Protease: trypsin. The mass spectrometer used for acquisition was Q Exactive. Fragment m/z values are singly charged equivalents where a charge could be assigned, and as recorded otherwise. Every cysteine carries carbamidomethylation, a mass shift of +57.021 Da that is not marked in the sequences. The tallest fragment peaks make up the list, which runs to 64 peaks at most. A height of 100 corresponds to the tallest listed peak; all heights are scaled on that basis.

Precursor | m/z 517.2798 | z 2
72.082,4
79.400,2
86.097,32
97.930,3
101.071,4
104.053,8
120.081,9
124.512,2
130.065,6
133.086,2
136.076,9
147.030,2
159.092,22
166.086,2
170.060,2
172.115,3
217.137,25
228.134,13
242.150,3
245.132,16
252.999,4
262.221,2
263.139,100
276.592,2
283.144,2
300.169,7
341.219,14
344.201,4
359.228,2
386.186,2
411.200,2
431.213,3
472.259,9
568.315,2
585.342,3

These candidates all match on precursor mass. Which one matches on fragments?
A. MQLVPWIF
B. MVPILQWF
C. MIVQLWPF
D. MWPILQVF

C: MIVQLWPF.

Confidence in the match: almost certain
Peak labels: 72.082 is V immonium, 86.097 is L/I immonium, 101.071 is Q immonium, 104.053 is M immonium, 120.081 is F immonium, 159.092 is W immonium, 166.086 is y1, 217.137 is a2, 228.134 is VQ internal, 242.150 is QL internal, 245.132 is b2, 263.139 is y2, 300.169 is LW internal, 341.219 is IVQ internal, 344.201 is b3, 472.259 is b4, 568.315 is b5-NH3, 585.342 is b5